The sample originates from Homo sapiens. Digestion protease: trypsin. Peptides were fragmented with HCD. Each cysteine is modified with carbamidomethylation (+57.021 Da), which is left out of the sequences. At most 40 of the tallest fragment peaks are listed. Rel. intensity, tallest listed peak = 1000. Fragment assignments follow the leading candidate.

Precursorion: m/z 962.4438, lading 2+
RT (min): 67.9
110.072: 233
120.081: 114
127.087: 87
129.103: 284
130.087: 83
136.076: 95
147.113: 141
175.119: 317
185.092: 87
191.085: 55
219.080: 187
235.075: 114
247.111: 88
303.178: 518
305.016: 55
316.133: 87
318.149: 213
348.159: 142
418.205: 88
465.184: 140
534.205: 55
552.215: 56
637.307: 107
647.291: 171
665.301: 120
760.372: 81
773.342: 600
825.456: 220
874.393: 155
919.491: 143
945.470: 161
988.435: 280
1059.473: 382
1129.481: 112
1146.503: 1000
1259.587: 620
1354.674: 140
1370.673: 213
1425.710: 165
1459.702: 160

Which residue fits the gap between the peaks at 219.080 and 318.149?
Measured gap 99.069 versus residue mass 99.068: a match to valine (V).

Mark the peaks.
y(1)+ = 175.119, a(2)+ = 191.085, b(2)+ = 219.080, internal M(ox)S = 235.075, internal VM(ox) = 247.111, y(2)+ = 303.178, b(3)+ = 318.149, internal M(ox)SL = 348.159, y(3)+ = 418.205, b(4)+ = 465.184, b(5)-H2O+ = 534.205, b(5)+ = 552.215, a(6)+ = 637.307, b(6)-H2O+ = 647.291, b(6)+ = 665.301, b(7)-H2O+ = 760.372, y(6)+ = 773.342, y(7)+ = 874.393, y(8)+ = 988.435, y(9)+ = 1059.473, y(10)-NH3+ = 1129.481, y(10)+ = 1146.503, y(11)+ = 1259.587, y(13)+ = 1459.702

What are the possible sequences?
{"SMVM(ox)SLLSANTPEEDQR": "high"}